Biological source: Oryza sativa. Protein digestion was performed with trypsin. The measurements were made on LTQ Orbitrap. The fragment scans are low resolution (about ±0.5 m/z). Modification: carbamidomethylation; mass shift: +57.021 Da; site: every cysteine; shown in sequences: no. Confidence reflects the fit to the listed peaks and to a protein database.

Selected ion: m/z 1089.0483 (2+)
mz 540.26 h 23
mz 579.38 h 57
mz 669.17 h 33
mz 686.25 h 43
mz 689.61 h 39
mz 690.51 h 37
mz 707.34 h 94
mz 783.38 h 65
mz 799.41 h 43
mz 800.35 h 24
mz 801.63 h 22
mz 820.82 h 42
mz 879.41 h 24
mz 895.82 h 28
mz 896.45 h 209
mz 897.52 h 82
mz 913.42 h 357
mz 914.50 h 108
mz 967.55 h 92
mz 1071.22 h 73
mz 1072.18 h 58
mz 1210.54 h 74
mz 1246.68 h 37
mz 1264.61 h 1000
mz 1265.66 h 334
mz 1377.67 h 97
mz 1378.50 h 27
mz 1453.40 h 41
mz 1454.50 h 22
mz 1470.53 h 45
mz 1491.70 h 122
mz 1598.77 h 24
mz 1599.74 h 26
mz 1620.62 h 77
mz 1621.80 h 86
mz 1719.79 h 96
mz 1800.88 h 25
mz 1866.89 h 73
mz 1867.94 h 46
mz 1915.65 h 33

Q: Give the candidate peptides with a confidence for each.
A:
* NPVFVENLPAEFIQTTDSR [0.99]

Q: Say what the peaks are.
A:
m/z 540.26: b5-NH3
m/z 579.38: y5
m/z 669.17: b6-NH3
m/z 686.25: b6
m/z 689.61: y12++
m/z 707.34: y6
m/z 783.38: b7-NH3
m/z 800.35: b7
m/z 896.45: b8-NH3
m/z 897.52: b8-NH3 M+1
m/z 913.42: b8
m/z 914.50: b8 M+1
m/z 967.55: y8
m/z 1210.54: b11
m/z 1246.68: y11-H2O
m/z 1264.61: y11
m/z 1265.66: y11 M+1
m/z 1377.67: y12
m/z 1378.50: y12 M+1
m/z 1491.70: y13
m/z 1598.77: b14
m/z 1599.74: b14 M+1
m/z 1620.62: y14
m/z 1621.80: y14 M+1
m/z 1719.79: y15
m/z 1800.88: b16
m/z 1866.89: y16
m/z 1867.94: y16 M+1